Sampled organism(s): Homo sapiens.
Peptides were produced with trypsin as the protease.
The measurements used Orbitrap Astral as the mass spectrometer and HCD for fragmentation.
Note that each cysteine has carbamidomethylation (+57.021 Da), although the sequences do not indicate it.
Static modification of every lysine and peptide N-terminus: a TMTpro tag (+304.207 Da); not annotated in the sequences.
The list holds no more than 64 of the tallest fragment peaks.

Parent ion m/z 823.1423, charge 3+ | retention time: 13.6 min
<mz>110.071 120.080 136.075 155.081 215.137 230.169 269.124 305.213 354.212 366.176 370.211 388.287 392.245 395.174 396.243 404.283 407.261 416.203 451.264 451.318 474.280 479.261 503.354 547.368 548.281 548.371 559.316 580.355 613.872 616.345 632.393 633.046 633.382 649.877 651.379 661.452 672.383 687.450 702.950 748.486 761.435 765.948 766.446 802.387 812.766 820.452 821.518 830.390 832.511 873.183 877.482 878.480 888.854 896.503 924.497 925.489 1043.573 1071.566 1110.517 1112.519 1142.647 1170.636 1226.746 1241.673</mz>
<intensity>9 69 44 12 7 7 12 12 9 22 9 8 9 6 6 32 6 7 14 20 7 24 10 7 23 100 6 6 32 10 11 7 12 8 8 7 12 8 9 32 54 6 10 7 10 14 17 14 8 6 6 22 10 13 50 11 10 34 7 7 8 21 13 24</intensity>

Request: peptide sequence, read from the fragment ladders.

With m/z 823.1423 and charge 3+, the precursor has a neutral mass of 2466.405 Da.

With water plus a proton (19.018) as the starting point, the y ladder from the C-terminus reads:
y1 451.318: +432.300 = K(+304.21)
y2 548.371: +97.053 = P
y3 661.452: +113.081 = L/I
y4 748.486: +87.034 = S
y(n) 1226.746: +478.260 = a stretch of undetermined residues
Gap from the last y ion to MH+: 1240.67 = a stretch of undetermined residues

From the N-terminus, the b series, with one proton (1.007) as its origin:
b1 404.283: +403.276 = V with the terminal +304.21
b2 503.354: +99.071 = V
b3 632.393: +129.039 = E
b4 761.435: +129.042 = E
b5 924.497: +163.062 = Y
b6 1071.566: +147.069 = F
b7 1170.636: +99.070 = V
b8 1241.673: +71.037 = A

Together the steps give VVEEYFVA[478.260]SLPK, with each open stretch written as its mass. L stands for leucine or isoleucine, which have the same mass.

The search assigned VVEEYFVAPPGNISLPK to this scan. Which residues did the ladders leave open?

478.260 Da is PPGNI, whose residues add up to 478.254.
Its calculated mass is 2466.402 Da, and the precursor gives 2466.405.

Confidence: confident
Fragment matches:
120.080 imm(F)
136.075 imm(Y)
155.081 int. PG
269.124 int. PGN
305.213 whole tag
366.176 int. PPGN
404.283 b1
451.318 y1
479.261 int. PPGNI
503.354 b2
548.371 y2
613.872 y9++
632.393 b3
661.452 y3
748.486 y4
761.435 b4
896.503 a5
924.497 b5
1043.573 a6
1071.566 b6
1142.647 a7
1170.636 b7
1226.746 y9
1241.673 b8